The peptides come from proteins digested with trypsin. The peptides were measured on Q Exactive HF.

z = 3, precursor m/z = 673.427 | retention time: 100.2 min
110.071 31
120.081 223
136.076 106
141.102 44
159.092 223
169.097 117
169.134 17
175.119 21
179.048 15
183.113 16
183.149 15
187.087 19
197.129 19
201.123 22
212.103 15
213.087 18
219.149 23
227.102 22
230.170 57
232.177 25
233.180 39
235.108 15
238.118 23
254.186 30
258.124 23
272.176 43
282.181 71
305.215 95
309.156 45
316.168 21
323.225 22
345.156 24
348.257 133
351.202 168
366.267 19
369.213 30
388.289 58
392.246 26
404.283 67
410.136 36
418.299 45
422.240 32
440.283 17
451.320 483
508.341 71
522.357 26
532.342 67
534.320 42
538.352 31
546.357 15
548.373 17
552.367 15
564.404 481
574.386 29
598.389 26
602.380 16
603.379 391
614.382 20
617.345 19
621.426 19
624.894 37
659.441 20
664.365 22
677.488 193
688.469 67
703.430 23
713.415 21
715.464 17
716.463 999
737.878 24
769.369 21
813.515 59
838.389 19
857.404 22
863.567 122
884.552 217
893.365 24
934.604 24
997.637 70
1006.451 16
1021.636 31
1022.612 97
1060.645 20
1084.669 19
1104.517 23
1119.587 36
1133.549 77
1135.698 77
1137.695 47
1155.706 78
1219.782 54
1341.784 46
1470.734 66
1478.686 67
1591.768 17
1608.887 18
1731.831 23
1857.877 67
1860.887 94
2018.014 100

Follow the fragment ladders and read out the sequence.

The precursor ion at m/z 673.427 carries charge 3+, so its neutral mass is 2017.259 Da.

For the y series, read from the C-terminus and start from water plus a proton (19.018):
y1 451.320: +432.302 = K(+304.21)
y2 564.404: +113.084 = L/I
y3 677.488: +113.084 = L/I
y4 863.567: +186.079 = W
y5 934.604: +71.037 = A
y6 1021.636: +87.032 = S
Whole peptide (MH+) minus the last y ion: 996.63 = a gap that this step does not resolve

In the b series, reading runs from the N-terminus and begins at a proton (1.007):
b1 404.283: +403.276 = V with the terminal +304.21
b2 532.342: +128.059 = Q
b3 603.379: +71.037 = A
b4 716.463: +113.084 = L/I
b5 813.515: +97.052 = P
b6 884.552: +71.037 = A
b7 997.637: +113.085 = L/I
b8 1084.669: +87.032 = S
b9 1155.706: +71.037 = A
b10 1341.784: +186.078 = W
Taking water and the last b ion from MH+ leaves 658.47 = a gap that this step does not resolve

The peptide that matches is [TMTpro]-VQAIPAISAWILK[TMTpro], with a calculated mass of 2017.259 Da. The ladders do not distinguish L from I.

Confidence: firm, 99%
Peak identities:
- internal-PA-CO, 141.102
- Imm-W, 159.092
- internal-PA, 169.097
- internal-IS-H2O, 183.113
- internal-IS, 201.123
- internal-AW, 258.124
- internal-AIP, 282.181
- cleaved tag, 305.215
- internal-SAW, 345.156
- internal-PAIS, 369.213
- b1+, 404.283
- y1+, 451.320
- b2+, 532.342
- y2+, 564.404
- b3+, 603.379
- y3+, 677.488
- a4+, 688.469
- b4+, 716.463
- b5+, 813.515
- y4+, 863.567
- b6+, 884.552
- y5+, 934.604
- b7+, 997.637
- y6+, 1021.636
- b8+, 1084.669
- b9-H2O+, 1137.695
- b9+, 1155.706
- b10+, 1341.784